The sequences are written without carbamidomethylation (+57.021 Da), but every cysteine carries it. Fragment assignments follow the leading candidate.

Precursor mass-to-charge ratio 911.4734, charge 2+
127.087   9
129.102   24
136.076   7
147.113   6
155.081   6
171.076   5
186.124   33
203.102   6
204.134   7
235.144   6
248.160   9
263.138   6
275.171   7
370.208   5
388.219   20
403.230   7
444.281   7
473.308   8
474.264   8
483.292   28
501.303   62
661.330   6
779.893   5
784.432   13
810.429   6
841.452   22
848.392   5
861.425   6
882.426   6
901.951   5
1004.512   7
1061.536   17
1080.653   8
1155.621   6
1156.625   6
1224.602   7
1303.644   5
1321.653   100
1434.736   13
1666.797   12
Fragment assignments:
* 147.113 = y1+ +K
* 204.134 = y2+ +G
* 275.171 = y3+ +A
* 403.230 = y5+ +GA
* 474.264 = y6+ +A
* 784.432 = y10+
* 841.452 = y11+ +G
* 1004.512 = y12+ +Y
* 1061.536 = y13+ +G
* 1224.602 = y14+ +Y
* 1321.653 = y15+ +P
* 661.330 = y15++
* 1434.736 = y16+ +L
* 810.429 = y18++ +GK
* 203.102 = b2+ +TT
* 388.219 = b4+ +GK
* 501.303 = b5+ +L
* 129.102 = y1-H2O+
* 186.124 = y2-H2O+
* 370.208 = b4-H2O+
* 483.292 = b5-H2O+
* 473.308 = a5+
* 127.087 = int(GP-CO)
* 155.081 = int(GP)
* 136.076 = imm Y
Interpretation: TTGKLPYGYGPGGVAGAAGK, 0.90
Theoretical neutral mass: 1820.9421 Da
Precursor error: -5.4 ppm
Cleavages seen: 13 of 19
From protein: Elastin (ELN, P15502)
Taxon: Homo sapiens
Order not shown by the fragments: G3-K4, P11-V14, G16-A17

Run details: Taxonomy: Homo sapiens. Recorded for this sample: material: lung tissue; clinical group: adjacent non-malignant lung tissue; method: nanoLC-MS/MS, Q Exactive Plus, data-dependent, label-free. MS2 fragmentation method: HCD.